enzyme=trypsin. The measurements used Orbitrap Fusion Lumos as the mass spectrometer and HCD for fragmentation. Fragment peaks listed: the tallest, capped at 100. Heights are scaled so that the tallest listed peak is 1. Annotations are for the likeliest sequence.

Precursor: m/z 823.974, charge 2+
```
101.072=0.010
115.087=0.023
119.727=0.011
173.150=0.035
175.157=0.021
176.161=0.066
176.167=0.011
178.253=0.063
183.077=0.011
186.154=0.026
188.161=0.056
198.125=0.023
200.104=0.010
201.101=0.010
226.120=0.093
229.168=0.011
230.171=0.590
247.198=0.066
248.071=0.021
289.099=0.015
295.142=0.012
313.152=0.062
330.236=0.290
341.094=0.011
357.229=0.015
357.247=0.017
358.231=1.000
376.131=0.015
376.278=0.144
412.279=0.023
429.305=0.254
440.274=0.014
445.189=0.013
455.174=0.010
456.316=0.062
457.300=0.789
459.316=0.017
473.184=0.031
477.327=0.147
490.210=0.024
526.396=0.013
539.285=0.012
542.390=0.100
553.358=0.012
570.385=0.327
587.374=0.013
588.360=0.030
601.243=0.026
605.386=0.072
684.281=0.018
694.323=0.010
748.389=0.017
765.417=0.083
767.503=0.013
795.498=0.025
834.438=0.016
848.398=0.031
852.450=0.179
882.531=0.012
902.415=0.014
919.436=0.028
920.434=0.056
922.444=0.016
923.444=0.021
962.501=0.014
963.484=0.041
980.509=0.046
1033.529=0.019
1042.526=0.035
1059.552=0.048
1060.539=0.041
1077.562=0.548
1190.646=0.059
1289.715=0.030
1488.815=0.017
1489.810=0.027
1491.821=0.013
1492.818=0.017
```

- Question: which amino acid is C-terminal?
  K (lysine).

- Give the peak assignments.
  376.278 is y(1) +K(+229.16), 477.327 is y(2) +T, 605.386 is y(3) +Q, 765.417 is y(4) +C(+57.02), 852.450 is y(5) +S, 980.509 is y(6) +Q, 1077.562 is y(7) +P, 539.285 is y(7)^2, 1190.646 is y(8) +I, 1289.715 is y(9) +V, 358.231 is b(1) +(+229.16)-Q, 457.300 is b(2) +V, 570.385 is b(3) +I, 795.498 is b(5) +PQ, 882.531 is b(6) +S, 459.316 is y(2)-18, 587.374 is y(3)-18, 588.360 is y(3)-17, 748.389 is y(4)-17, 834.438 is y(5)-18, 962.501 is y(6)-18, 963.484 is y(6)-17, 1059.552 is y(7)-18, 1060.539 is y(7)-17, 440.274 is b(2)-17, 553.358 is b(3)-17, 330.236 is a(1), 429.305 is a(2), 542.390 is a(3), 767.503 is a(5), 198.125 is PQ-28 internal, 226.120 is PQ internal, 248.071 is SC(+57.02) internal, 289.099 is C(+57.02)Q internal, 295.142 is PQS-18 internal, 313.152 is PQS internal, 376.131 is QSC(+57.02) internal, 473.184 is PQSC(+57.02) internal, 601.243 is PQSC(+57.02)Q internal, 101.072 is imm Q, 230.171 is cleaved tag

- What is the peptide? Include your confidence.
  (+229.16)-QVIPQSC(+57.02)QTK(+229.16), 99%

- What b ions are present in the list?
  b1, b2, b3, b5 and b6.

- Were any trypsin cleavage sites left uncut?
  There are none.

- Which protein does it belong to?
  Beta sliding clamp (Dhaf_0002, B8FXW7), residues 245 to 254.